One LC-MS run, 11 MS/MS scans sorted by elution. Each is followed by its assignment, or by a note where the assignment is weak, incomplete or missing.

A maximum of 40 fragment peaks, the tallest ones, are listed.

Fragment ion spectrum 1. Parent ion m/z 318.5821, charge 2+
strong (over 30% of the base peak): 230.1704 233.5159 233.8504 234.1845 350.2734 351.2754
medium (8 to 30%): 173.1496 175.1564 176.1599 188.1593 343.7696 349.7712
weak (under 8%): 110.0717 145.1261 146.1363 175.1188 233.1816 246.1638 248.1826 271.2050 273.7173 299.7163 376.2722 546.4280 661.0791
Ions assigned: no ion series assigned
Best match: unidentified
Measured neutral mass: 635.150 Da

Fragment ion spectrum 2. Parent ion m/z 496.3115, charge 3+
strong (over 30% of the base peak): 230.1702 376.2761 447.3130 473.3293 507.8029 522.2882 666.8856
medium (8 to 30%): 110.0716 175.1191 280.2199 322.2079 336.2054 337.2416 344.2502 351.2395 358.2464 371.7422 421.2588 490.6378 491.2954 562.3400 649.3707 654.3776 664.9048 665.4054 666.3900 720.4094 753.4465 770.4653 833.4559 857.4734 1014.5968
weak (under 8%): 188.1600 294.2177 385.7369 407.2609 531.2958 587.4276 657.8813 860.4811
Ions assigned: 230.1702: intact tag | 294.2177: b1(2+) | 351.2395: b2(2+) | 376.2761: y1 | 473.3293: y2 | 490.6378: precursor-NH3(3+) | 507.8029: b5(2+) | 587.4276: b1 | 1014.5968: b5
Best match: [+229.1629]-K[+229.1629]NPTDPK[+229.1629] [0.95]
Precursor mass error: +0.2 ppm
Bond coverage: 4 of 6
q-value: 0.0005
Protein match: Delta(14)-sterol reductase LBR (Lbr, Q3U9G9)
Residues: 524-530
Measured neutral mass: 1485.913 Da
Order not fixed by the main ion series: P3-D5

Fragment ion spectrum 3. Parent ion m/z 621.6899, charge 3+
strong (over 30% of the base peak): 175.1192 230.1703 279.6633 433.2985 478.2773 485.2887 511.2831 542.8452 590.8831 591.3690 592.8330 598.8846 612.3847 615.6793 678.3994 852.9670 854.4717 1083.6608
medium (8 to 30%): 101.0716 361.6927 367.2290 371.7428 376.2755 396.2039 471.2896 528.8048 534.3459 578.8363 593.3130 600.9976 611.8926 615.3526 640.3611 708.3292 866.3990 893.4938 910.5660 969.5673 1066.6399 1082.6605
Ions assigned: no ion series assigned
Best match: unknown
Measured neutral mass: 1862.048 Da
A peptide near this m/z would explain some peaks: [+229.1629]-GRDVIAQSQSGTGK[+229.1629], 3+, precursor 621.36. Ions: 376.2755: y1 | 433.2985: y2 | 534.3459: y3 | 591.3690: y4 | 678.3994: y5 | 893.4938: y7 | 969.5673: b7

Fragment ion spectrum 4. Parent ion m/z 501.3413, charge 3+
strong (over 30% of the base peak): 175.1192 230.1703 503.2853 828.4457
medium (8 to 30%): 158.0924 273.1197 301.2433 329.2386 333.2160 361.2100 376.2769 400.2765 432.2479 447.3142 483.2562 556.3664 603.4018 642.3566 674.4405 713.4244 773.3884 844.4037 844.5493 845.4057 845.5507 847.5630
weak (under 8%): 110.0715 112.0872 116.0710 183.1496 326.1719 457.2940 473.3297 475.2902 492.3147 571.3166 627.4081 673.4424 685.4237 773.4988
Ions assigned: no ion series assigned
Best match: unidentified
Measured neutral mass: 1501.002 Da

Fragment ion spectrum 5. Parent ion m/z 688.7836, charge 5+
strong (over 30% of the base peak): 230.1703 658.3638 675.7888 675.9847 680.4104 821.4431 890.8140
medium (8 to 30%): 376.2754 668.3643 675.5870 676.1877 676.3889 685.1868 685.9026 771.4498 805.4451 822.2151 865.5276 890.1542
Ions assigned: no ion series assigned
Best match: unidentified
Measured neutral mass: 3438.882 Da

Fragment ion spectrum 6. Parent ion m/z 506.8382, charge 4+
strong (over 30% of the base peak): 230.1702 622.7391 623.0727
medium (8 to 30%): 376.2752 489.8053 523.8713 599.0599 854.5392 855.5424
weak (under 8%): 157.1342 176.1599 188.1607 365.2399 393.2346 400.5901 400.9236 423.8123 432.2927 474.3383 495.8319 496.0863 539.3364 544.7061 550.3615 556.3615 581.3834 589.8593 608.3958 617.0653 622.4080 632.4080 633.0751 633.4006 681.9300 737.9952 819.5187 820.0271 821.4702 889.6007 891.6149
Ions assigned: 230.1702: intact tag | 365.2399: a1 | 376.2752: y1 | 393.2346: b1 | 423.8123: y3(2+) | 432.2927: b3(2+) | 474.3383: y4(2+) | 489.8053: b4(2+) | 523.8713: y5(2+) | 539.3364: b5(2+) | 544.7061: y8(3+) | 550.3615: b8(3+) | 581.3834: y6(2+) | 589.8593: b6(2+)
Best match: [+229.1629]-YLK[+229.1629]DVTLK[+229.1629]K[+229.1629] [0.99]
Precursor mass error: +1.0 ppm
Bond coverage: 6 of 8
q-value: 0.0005
Measured neutral mass: 2023.324 Da
Order not fixed by the main ion series: L2-K3, L7-K8

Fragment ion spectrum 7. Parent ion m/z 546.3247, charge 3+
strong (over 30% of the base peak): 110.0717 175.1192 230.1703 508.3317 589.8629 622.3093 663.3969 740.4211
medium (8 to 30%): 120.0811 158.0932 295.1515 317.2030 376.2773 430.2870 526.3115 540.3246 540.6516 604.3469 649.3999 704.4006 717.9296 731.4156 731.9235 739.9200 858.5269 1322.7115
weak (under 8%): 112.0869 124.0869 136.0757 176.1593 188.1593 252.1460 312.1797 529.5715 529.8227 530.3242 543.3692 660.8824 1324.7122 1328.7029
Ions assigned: 110.0717: imm H | 112.0869: imm R-NH3 | 120.0811: imm F | 136.0757: imm Y | 158.0932: y1-NH3 | 175.1192: y1 | 230.1703: intact tag | 295.1515: y2-NH3 | 312.1797: y2 | 317.2030: b1 | 430.2870: b2 | 508.3317: b5(2+) | 540.3246: precursor-H2O(3+) | 540.6516: precursor-NH3(3+) | 543.3692: b3 | 589.8629: b6(2+) | 604.3469: y7(2+) | 622.3093: y4 | 660.8824: y8(2+) | 663.3969: b7(2+) | 731.9235: b8(2+)
Best match: [+229.1629]-SIIK[+229.1629]DYFHR [0.99]
Precursor mass error: +1.2 ppm
Bond coverage: 7 of 8
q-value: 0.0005
Protein match: Glycine amidinotransferase, mitochondrial (Gatm, Q9D964)
Residues: 198-206
Measured neutral mass: 1635.952 Da
Order not fixed by the main ion series: K4-D5

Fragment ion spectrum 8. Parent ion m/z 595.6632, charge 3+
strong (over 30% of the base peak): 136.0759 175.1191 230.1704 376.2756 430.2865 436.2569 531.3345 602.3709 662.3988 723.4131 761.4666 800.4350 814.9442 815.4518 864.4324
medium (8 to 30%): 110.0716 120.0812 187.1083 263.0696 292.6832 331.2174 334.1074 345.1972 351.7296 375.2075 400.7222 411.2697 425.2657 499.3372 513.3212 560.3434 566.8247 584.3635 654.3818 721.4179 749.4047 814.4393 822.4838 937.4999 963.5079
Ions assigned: no ion series assigned
Best match: unassigned
Measured neutral mass: 1783.968 Da

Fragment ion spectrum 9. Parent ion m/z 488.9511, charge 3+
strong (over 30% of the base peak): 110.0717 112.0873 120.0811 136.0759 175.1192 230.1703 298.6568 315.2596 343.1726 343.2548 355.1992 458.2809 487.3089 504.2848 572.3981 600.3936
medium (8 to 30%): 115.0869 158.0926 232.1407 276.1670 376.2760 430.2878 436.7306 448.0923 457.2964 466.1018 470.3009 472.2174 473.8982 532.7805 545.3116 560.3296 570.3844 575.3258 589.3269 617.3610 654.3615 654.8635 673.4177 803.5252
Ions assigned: 112.0873: imm R-NH3 | 120.0811: imm F | 158.0926: y1-NH3 | 175.1192: y1 | 230.1703: intact tag | 315.2596: a1 | 343.2548: b1 | 430.2878: a2 | 458.2809: b2 | 470.3009: y4-H2O | 504.2848: y8(2+) | 532.7805: b7(2+) | 545.3116: b3 | 589.3269: b8(2+) | 617.3610: y5
Best match: [+229.1629]-LDSFRESILR [0.99]
Precursor mass error: +1.1 ppm
Bond coverage: 7 of 9
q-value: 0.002
Protein match: Fatty acid synthase (Fasn, P19096)
Residues: 513-522
Measured neutral mass: 1463.831 Da
Order not fixed by the main ion series: F4-R5, E6-S7

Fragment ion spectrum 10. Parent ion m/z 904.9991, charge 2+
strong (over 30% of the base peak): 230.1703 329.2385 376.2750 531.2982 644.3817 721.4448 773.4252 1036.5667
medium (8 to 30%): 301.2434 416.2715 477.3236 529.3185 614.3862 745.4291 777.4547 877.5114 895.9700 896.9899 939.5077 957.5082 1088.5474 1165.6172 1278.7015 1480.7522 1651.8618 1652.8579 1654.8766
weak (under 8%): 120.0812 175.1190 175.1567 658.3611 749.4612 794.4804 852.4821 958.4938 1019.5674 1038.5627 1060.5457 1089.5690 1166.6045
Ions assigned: 120.0812: imm F | 230.1703: intact tag | 301.2434: a1 | 329.2385: b1 | 376.2750: y1 | 416.2715: b2 | 477.3236: y2 | 531.2982: b3 | 644.3817: b4 | 721.4448: y4 | 745.4291: a5 | 773.4252: b5 | 852.4821: y5 | 939.5077: y6 | 957.5082: b7 | 1036.5667: y7 | 1088.5474: b8 | 1165.6172: y8 | 1278.7015: y9 | 1480.7522: y11
Best match: [+229.1629]-VSDIEPSMPFTK[+229.1629] [0.99]
Precursor mass error: +2.3 ppm
Bond coverage: 10 of 11
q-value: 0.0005
Protein match: Presequence protease, mitochondrial (Pitrm1, Q8K411)
Residues: 562-573
Measured neutral mass: 1807.984 Da
Order not fixed by the main ion series: P9-F10

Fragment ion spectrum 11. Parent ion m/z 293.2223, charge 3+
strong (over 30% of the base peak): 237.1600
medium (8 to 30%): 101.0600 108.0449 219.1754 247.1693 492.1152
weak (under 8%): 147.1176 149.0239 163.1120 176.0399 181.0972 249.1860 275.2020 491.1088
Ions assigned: no ion series assigned
Best match: unknown
Measured neutral mass: 876.645 Da

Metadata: Sample origin: Mus musculus. The study asks how loss of the tRNA-modifying Elongator subunit Elp3 changes the proteome of mouse bone marrow myeloid progenitors. Three pooled control (Elp3fl/fl) and three Elp3-deficient (Elp3fl/fl vav-iCre) samples were labelled with TMT 6-plex, combined and analysed together. Sample conditions: material: bone marrow myeloid progenitor cells (Lineage- Sca1- Kit+); genotypes mixed: control (Elp3 floxed) and Elp3-deficient (Elp3 floxed vav-iCre), 3 each. The protease used was trypsin. MS/MS acquired on Q Exactive.